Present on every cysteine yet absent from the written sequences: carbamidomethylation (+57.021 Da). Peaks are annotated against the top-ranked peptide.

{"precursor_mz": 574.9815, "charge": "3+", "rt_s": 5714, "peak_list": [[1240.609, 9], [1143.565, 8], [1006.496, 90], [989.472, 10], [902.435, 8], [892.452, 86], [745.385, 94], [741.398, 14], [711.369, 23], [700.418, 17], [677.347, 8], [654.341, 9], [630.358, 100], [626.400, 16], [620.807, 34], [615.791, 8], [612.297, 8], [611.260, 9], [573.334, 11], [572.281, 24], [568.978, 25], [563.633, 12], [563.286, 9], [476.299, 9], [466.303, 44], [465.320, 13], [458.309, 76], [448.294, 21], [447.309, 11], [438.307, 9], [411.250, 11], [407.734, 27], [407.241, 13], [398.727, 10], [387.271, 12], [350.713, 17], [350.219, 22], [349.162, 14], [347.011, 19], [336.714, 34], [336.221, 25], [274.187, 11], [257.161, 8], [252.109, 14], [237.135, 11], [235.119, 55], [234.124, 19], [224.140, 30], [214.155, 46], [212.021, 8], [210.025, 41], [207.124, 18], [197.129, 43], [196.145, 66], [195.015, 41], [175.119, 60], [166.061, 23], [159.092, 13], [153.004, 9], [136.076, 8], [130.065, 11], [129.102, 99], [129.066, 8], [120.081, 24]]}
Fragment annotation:
immonium F 120.081
y1 175.119
internal-PH-CO 207.124
a2 214.155
b2-H2O 224.140
internal-PH 235.119
internal-HN 252.109
y2-NH3 257.161
y2 274.187
internal-PHN 349.162
b6-H2O^2 350.219
b6-NH3^2 350.713
y3 387.271
b7-H2O^2 407.241
b7-NH3^2 407.734
y4 458.309
b4-H2O 465.320
b4-NH3 466.303
internal-KLPH 476.299
precursor-H2O^3 568.978
y10^2 572.281
y5 573.334
internal-PHNFD 611.260
y11-NH3^2 612.297
y11^2 620.807
y6 630.358
y12^2 677.347
b6-NH3 700.418
y13^2 741.398
y7 745.385
y8 892.452
y9-NH3 989.472
y9 1006.496
y10 1143.565
y11 1240.609
Ranking:
1) QLKLPHNFDGDALVR (confidence 99%)
Modifications: none
Error: +0.8 ppm
Explained intensity: 63%
Source protein: DUF4460 domain-containing protein (LtaPh_2619800, A0A640KJ79)
Protein positions: 514-528
Neutral mass: 1721.923 Da

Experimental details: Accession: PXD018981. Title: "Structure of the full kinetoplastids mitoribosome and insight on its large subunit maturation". Organisms in this study: Leishmania tarentolae and Trypanosoma cruzi cruzi. The digesting enzyme was trypsin. The instrument was Q Exactive, and the fragmentation method was HCD.